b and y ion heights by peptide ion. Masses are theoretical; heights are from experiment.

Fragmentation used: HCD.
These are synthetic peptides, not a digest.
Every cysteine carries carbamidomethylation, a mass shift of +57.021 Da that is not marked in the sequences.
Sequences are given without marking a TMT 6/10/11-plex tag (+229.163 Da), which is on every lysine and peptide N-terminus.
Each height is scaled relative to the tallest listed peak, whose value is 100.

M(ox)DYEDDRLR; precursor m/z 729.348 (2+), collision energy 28
1) mz[175.119]=26.0 y1
2) mz[288.203]=16.0 y2
3) mz[377.206]=9.0 b1
4) mz[444.304]=100.0 y3
5) mz[492.233]=72.0 b2
6) mz[559.331]=84.0 y4
7) mz[642.292]=26.0 b8 2+
8) mz[674.358]=19.0 y5
9) mz[784.339]=16.0 b4
10) mz[899.365]=73.0 b5
11) mz[966.464]=47.0 y7
12) mz[1014.392]=47.0 b6

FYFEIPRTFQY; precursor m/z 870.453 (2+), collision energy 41
1) mz[182.081]=2.0 y1
2) mz[310.140]=3.0 y2
3) mz[377.239]=38.0 b1
4) mz[540.302]=33.0 b2
5) mz[591.829]=3.0 b7 2+
6) mz[687.370]=31.0 b3
7) mz[714.357]=2.0 y5
8) mz[811.410]=29.0 y6
9) mz[816.413]=100.0 b4
10) mz[924.494]=25.0 y7
11) mz[929.497]=36.0 b5
12) mz[1026.550]=3.0 b6
13) mz[1053.536]=8.0 y8
14) mz[1200.605]=24.0 y9
15) mz[1363.668]=21.0 y10

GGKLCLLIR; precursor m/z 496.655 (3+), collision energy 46
1) mz[175.119]=100.0 y1
2) mz[287.192]=5.0 b1
3) mz[288.203]=19.0 y2
4) mz[344.213]=5.0 b2
5) mz[351.239]=27.0 b3 2+
6) mz[401.287]=8.0 y3
7) mz[407.781]=46.0 b4 2+
8) mz[487.797]=95.0 b5 2+
9) mz[514.371]=9.0 y4
10) mz[544.339]=26.0 b6 2+
11) mz[600.881]=3.0 b7 2+
12) mz[601.386]=4.0 y8 2+
13) mz[657.423]=10.0 b8 2+
14) mz[674.402]=9.0 y5
15) mz[787.486]=8.0 y6
16) mz[974.586]=2.0 b5
17) mz[1087.670]=2.0 b6

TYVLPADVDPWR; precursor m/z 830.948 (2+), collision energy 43
1) mz[175.119]=34.0 y1
2) mz[331.218]=22.0 b1
3) mz[361.198]=4.0 y2
4) mz[458.251]=100.0 y3
5) mz[494.281]=38.0 b2
6) mz[593.350]=31.0 b3
7) mz[672.346]=4.0 y5
8) mz[706.434]=13.0 b4
9) mz[955.463]=3.0 y8
10) mz[989.551]=2.0 b7

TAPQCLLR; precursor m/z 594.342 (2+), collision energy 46
1) mz[175.119]=78.0 y1
2) mz[288.203]=10.0 y2
3) mz[331.218]=43.0 b1
4) mz[393.718]=1.0 y6 2+
5) mz[401.287]=6.0 y3
6) mz[402.255]=100.0 b2
7) mz[499.308]=5.0 b3
8) mz[561.318]=7.0 y4
9) mz[627.366]=45.0 b4
10) mz[689.376]=5.0 y5
11) mz[786.429]=20.0 y6
12) mz[787.397]=22.0 b5
13) mz[857.466]=12.0 y7
14) mz[900.481]=3.0 b6

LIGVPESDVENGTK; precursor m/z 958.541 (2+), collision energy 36
1) mz[343.254]=55.0 b1
2) mz[376.276]=18.0 y1
3) mz[456.338]=31.0 b2
4) mz[477.323]=9.0 y2
5) mz[513.360]=100.0 b3
6) mz[534.345]=20.0 y3
7) mz[612.428]=68.0 b4
8) mz[648.388]=26.0 y4
9) mz[652.830]=3.0 y10 2+
10) mz[777.430]=16.0 y5
11) mz[838.524]=6.0 b6
12) mz[876.499]=24.0 y6
13) mz[925.556]=2.0 b7
14) mz[991.526]=6.0 y7
15) mz[1040.583]=12.0 b8
16) mz[1078.558]=14.0 y8
17) mz[1139.651]=2.0 b9
18) mz[1207.600]=4.0 y9
19) mz[1268.694]=5.0 b10
20) mz[1304.653]=74.0 y10
21) mz[1382.736]=2.0 b11
22) mz[1403.722]=3.0 y11
23) mz[1439.758]=1.0 b12
24) mz[1460.743]=14.0 y12
25) mz[1573.827]=7.0 y13

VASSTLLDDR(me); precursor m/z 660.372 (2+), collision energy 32
1) mz[189.135]=42.0 y1
2) mz[304.162]=100.0 y2
3) mz[329.239]=22.0 b1
4) mz[400.276]=10.0 b2
5) mz[419.188]=2.0 y3
6) mz[487.308]=6.0 b3
7) mz[532.273]=1.0 y4
8) mz[574.340]=4.0 b4
9) mz[645.357]=3.0 y5
10) mz[675.387]=11.0 b5
11) mz[746.404]=2.0 y6
12) mz[788.472]=11.0 b6
13) mz[833.436]=3.0 y7
14) mz[901.556]=6.0 b7
15) mz[920.468]=6.0 y8
16) mz[991.505]=17.0 y9
17) mz[1016.583]=47.0 b8
18) mz[1131.609]=16.0 b9

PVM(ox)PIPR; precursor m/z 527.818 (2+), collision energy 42
1) mz[175.119]=71.7 y1
2) mz[272.172]=73.6 y2
3) mz[327.223]=7.6 b1
4) mz[385.256]=3.8 y3
5) mz[426.291]=100.0 b2
6) mz[482.309]=71.7 y4
7) mz[573.327]=71.7 b3
8) mz[629.344]=3.8 y5
9) mz[670.380]=3.8 b4
10) mz[728.412]=1.9 y6
11) mz[783.464]=7.6 b5

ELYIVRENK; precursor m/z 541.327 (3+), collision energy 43
1) mz[359.213]=61.0 b1
2) mz[376.276]=25.0 y1
3) mz[388.235]=4.0 y4 2+
4) mz[437.769]=4.0 y5 2+
5) mz[472.297]=78.0 b2
6) mz[490.319]=29.0 y2
7) mz[494.311]=4.0 y6 2+
8) mz[502.311]=7.0 b6 2+
9) mz[566.832]=3.0 b7 2+
10) mz[575.843]=19.0 y7 2+
11) mz[619.361]=32.0 y3
12) mz[623.853]=3.0 b8 2+
13) mz[632.385]=22.0 y8 2+
14) mz[635.360]=100.0 b3
15) mz[748.444]=38.0 b4
16) mz[775.462]=2.0 y4
17) mz[847.513]=8.0 b5
18) mz[874.531]=1.0 y5
19) mz[987.615]=3.0 y6
20) mz[1150.678]=2.0 y7

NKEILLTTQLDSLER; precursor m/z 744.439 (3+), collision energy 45
1) mz[175.119]=47.0 y1
2) mz[304.162]=5.0 y2
3) mz[344.213]=14.0 b1
4) mz[351.239]=9.0 b2 2+
5) mz[415.760]=100.0 b3 2+
6) mz[417.246]=4.0 y3
7) mz[472.302]=50.0 b4 2+
8) mz[504.278]=59.0 y4
9) mz[528.845]=41.0 b5 2+
10) mz[585.387]=18.0 b6 2+
11) mz[619.305]=8.0 y5
12) mz[635.910]=6.0 b7 2+
13) mz[686.434]=3.0 b8 2+
14) mz[701.471]=4.0 b2
15) mz[732.389]=7.0 y6
16) mz[750.464]=1.0 b9 2+
17) mz[830.514]=16.0 b3
18) mz[860.447]=4.0 y7
19) mz[943.598]=7.0 b4
20) mz[961.495]=6.0 y8
21) mz[1056.682]=6.0 b5
22) mz[1062.543]=9.0 y9
23) mz[1169.766]=2.0 b6
24) mz[1175.627]=7.0 y10
25) mz[1288.711]=4.0 y11
26) mz[1401.795]=2.0 y12
27) mz[1530.837]=1.0 y13

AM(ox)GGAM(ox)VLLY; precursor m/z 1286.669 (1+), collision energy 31
1) mz[295.165]=2.8 y2
2) mz[301.207]=58.3 b1
3) mz[448.243]=38.9 b2
4) mz[505.264]=19.4 b3
5) mz[562.286]=27.8 b4
6) mz[633.323]=72.2 b5
7) mz[780.358]=66.7 b6
8) mz[879.427]=72.2 b7
9) mz[992.511]=100.0 b8
10) mz[1105.595]=61.1 b9

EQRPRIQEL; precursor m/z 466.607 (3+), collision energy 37
1) mz[132.102]=49.3 y1
2) mz[261.145]=2.6 y2
3) mz[322.190]=41.6 b3 2+
4) mz[359.213]=100.0 b1
5) mz[370.716]=2.6 b4 2+
6) mz[389.203]=1.3 y3
7) mz[448.767]=14.3 b5 2+
8) mz[456.275]=3.9 y7 2+
9) mz[487.271]=15.6 b2
10) mz[505.309]=62.4 b6 2+
11) mz[520.304]=71.4 y8 2+
12) mz[569.338]=5.2 b7 2+
13) mz[633.859]=2.6 b8 2+
14) mz[643.372]=10.4 b3
15) mz[755.441]=28.6 y6

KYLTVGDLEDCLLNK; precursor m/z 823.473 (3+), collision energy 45
1) mz[294.218]=17.0 b1 2+
2) mz[375.749]=30.0 b2 2+
3) mz[376.276]=35.0 y1
4) mz[432.291]=41.0 b3 2+
5) mz[482.815]=41.0 b4 2+
6) mz[490.319]=52.0 y2
7) mz[532.349]=13.0 b5 2+
8) mz[560.860]=11.0 b6 2+
9) mz[587.428]=27.0 b1
10) mz[603.403]=35.0 y3
11) mz[618.374]=100.0 b7 2+
12) mz[674.916]=7.0 b8 2+
13) mz[716.487]=9.0 y4
14) mz[739.437]=6.0 b9 2+
15) mz[750.491]=17.0 b2
16) mz[796.950]=13.0 b10 2+
17) mz[863.576]=14.0 b3
18) mz[876.517]=7.0 y5
19) mz[876.966]=1.0 b11 2+
20) mz[964.623]=13.0 b4
21) mz[991.544]=5.0 y6
22) mz[1063.692]=4.0 b5
23) mz[1120.713]=2.0 b6
24) mz[1233.671]=1.0 y8
25) mz[1235.740]=15.0 b7
26) mz[1477.867]=1.0 b9
27) mz[1592.894]=2.0 b10